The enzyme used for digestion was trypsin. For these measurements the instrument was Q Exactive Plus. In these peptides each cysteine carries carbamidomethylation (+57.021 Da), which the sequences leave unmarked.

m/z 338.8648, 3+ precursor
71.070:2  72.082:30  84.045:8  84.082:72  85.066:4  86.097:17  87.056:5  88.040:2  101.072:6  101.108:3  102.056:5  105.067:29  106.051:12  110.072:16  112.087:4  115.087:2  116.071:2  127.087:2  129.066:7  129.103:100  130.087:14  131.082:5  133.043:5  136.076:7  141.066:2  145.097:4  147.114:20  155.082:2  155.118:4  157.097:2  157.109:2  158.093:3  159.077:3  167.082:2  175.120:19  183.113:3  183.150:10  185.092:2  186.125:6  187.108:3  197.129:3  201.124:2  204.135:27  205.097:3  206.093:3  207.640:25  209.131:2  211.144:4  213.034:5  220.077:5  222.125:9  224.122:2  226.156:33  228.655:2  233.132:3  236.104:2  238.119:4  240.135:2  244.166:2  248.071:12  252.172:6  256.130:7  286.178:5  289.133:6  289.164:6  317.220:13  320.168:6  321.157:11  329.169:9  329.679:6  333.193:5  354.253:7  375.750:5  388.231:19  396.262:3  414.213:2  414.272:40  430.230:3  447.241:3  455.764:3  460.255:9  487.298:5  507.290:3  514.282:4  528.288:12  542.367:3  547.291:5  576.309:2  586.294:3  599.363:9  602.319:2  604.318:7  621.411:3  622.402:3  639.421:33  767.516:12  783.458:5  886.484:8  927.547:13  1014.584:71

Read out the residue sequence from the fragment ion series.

Taking the precursor at m/z 338.8648 with its charge of 3+, we get a neutral mass of 1013.573 Da.

From a start of water plus a proton (19.018), the y ions read from the C-terminal end:
y1 147.114: +128.096 = K
y2 204.135: +57.021 = G
y3 317.220: +113.085 = L/I
y4 414.272: +97.052 = P
y5 542.367: +128.095 = K
y6 639.421: +97.054 = P
y7 767.516: +128.095 = K
y8 927.547: +160.031 = C(+57.02)
The gap from the last y ion to the whole peptide (MH+) is 87.03, which corresponds to S

SCKPKPIGK is the matched peptide, and its calculated mass is 1013.569 Da. These steps cannot tell L from I.

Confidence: secure
Annotated peaks:
84.08: immonium K-NH3
86.10: immonium L/I
101.11: immonium K
129.10: y1-H2O
130.09: y1-NH3
133.04: immonium C(cam)
147.11: y1
186.13: y2-H2O
187.11: y2-NH3
204.14: y2
207.64: y4 2+
220.08: a2
248.07: b2
317.22: y3
333.19: prec-NH3 3+
354.25: int(KPK)
375.75: y7-NH3 2+
396.26: y4-H2O
414.27: y4
455.76: y8-NH3 2+
514.28: int(CKPK)
542.37: y5
639.42: y6
767.52: y7
927.55: y8
1014.58: prec